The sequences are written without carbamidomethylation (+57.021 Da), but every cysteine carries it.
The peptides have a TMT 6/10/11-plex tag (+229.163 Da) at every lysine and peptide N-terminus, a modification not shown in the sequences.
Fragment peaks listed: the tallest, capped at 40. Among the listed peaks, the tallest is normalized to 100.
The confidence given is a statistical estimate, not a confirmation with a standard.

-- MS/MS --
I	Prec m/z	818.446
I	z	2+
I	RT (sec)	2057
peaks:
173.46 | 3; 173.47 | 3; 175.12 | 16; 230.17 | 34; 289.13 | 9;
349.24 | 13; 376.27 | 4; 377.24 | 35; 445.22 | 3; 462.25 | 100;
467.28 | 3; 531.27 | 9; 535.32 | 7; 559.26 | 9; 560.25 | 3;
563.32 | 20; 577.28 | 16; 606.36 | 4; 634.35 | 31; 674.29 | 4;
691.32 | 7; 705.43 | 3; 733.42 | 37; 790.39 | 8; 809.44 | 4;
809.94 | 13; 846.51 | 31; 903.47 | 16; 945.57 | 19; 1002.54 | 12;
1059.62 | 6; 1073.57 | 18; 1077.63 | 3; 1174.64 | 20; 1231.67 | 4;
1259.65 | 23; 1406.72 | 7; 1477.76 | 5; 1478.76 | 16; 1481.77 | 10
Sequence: FWAVLVNN(+0.98)GVMR
Match confidence: near certain, 99%
PTMs: deamidation on N8
Formula: C73[13C]4H119N18[15N]O18S
Theoretical neutral mass: 1634.8806 Da
Cleavages seen: 10 of 11
Source protein: GMP synthase [glutamine-hydrolyzing] (CTHT_0036600, G0S7K1)
Location: 253-264
Neutral mass: 1634.877 Da
Residues the ladder does not order: V10-M11
Ion assignments: y4 (462.25); b4 (733.42); b1 (377.24); intact tag (230.17); b3 (634.35); b5 (846.51); y11 (1259.65); b2 (563.32); b8 (1174.64); b6 (945.57); y10 (1073.57); y8 (903.47); y5 (577.28); y1 (175.12); precursor-NH3++ (809.94); a1 (349.24); y9 (1002.54); y2-NH3 (289.13); y7 (790.39); a2 (535.32); y6 (691.32); b7 (1059.62); precursor-H2O++ (809.44); y6-NH3 (674.29); a3 (606.36); b9 (1231.67); y5-NH3 (560.25); a4 (705.43); y4-NH3 (445.22)

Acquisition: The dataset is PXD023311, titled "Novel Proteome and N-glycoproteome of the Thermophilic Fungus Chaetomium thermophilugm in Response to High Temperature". Biological source: Thermochaetoides thermophila. Experimental condition: strain: CGMCC 3.17990; material: mycelium; medium: CCM medium; time: 3 days growth; temperature: 30, 50 and 55 °C mixed in one TMT set; fraction: 13. The peptides come from proteins digested with trypsin. Instrument: Q Exactive Plus, HCD.